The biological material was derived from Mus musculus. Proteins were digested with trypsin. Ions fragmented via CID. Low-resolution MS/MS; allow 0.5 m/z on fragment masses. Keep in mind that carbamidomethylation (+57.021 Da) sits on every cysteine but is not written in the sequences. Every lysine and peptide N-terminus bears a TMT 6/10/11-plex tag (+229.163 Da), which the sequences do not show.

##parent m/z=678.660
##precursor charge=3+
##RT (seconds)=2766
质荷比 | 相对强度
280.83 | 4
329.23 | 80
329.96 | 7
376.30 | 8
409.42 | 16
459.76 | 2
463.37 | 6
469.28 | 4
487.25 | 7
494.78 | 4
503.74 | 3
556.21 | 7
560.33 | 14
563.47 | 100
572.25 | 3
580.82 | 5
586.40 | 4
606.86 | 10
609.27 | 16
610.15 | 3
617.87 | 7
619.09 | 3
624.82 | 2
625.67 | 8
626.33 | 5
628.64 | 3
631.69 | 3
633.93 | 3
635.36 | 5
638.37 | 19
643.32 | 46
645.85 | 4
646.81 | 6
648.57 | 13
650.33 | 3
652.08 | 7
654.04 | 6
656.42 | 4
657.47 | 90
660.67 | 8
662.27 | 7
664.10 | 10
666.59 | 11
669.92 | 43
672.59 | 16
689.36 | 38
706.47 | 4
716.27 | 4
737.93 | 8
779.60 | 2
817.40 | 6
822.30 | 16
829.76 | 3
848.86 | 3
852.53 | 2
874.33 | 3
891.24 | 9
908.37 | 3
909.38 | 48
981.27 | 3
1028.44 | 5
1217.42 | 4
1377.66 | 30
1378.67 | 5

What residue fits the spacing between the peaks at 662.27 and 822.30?
Peak-to-peak difference 160.03; matches cysteine (C) with carbamidomethylation, residue mass 160.03.

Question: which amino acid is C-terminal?
The residue is lysine (K).

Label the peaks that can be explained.
- y1, 376.30
- y2, 463.37
- y3, 560.33
- y3++, 280.83
- y4, 657.47
- y4++, 329.23
- y5, 817.40
- y5++, 409.42
- y8, 1028.44
- y9++, 563.47
- y10++, 606.86
- y14++, 852.53
- b4, 662.27
- b5, 822.30
- b6, 909.38
- b7++, 503.74
- b9++, 580.82
- b10, 1217.42
- b10++, 609.27
- b11, 1377.66
- b11++, 689.36
- b12++, 737.93
- b6-H2O, 891.24
- b7-H2O++, 494.78
- prec-H2O+++, 672.59
- b11 13C, 1378.67

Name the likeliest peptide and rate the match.
1. TDSECSPPGGCPPSK - 99%

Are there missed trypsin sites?
Missed cleavages: none.

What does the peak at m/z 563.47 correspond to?
The ion y9++ gives the peak at m/z 563.47; it corresponds to the last 9 residues (PPGGCPPSK), charge 2+.